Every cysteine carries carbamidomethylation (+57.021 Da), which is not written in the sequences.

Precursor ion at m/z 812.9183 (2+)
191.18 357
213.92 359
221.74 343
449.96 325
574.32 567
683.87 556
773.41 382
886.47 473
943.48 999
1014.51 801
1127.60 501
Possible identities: {"GSNPAALAGPNTPSDKK": "very likely, 90%"}
PTMs: none
Elemental formula: C68H113N21O25
Monoisotopic mass: 1623.8216 Da
Explained intensity: 69%
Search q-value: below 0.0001
Residues whose order the peaks leave open: G1-N3, P4-A6, P10-T12, P13-K17
Peaks accounted for:
191.18 357 unassigned
213.92 359 unassigned
221.74 343 unassigned
449.96 325 unassigned
574.32 567 y5
683.87 556 y14²⁺
773.41 382 unassigned
886.47 473 y8
943.48 999 y9
1014.51 801 y10
1127.60 501 y11

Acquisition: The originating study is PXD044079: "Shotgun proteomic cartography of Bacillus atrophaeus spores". The biological source of the sample is Bacillus atrophaeus ATCC 9372. Conditions of this sample: strain: ATCC 9372; material: spores; extract: SDS-PAGE single band, trypsin digest. Protease used: trypsin. For these measurements the instrument was Q Exactive HF.